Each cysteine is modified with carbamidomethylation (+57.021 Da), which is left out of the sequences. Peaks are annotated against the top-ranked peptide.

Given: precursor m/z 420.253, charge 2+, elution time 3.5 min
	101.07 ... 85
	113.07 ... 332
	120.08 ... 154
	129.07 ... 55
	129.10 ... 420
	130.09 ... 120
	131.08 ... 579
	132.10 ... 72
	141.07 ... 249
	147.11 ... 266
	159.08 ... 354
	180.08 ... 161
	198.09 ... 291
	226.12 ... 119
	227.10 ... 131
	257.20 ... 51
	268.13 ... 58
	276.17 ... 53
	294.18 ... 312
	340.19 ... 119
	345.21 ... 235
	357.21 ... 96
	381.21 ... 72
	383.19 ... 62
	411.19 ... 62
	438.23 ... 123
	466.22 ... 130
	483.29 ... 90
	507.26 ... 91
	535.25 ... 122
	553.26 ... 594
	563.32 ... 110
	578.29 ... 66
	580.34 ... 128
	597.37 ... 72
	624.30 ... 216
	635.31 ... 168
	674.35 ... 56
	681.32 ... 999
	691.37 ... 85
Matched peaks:
132.10: y1 +L
357.21: y3 +PQ
257.20: b2 +KK
483.29: b4 +PE
580.34: b5 +P
340.19: y3-NH3
563.32: b5-NH3
101.07: Q immonium
Peptide call: KKPEPQL (probable)
Intensity explained: 10% | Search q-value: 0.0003

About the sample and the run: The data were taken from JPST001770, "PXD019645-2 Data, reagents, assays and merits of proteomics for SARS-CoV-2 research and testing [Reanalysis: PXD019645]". Digestion protease: trypsin. Acquired on Orbitrap Fusion Lumos.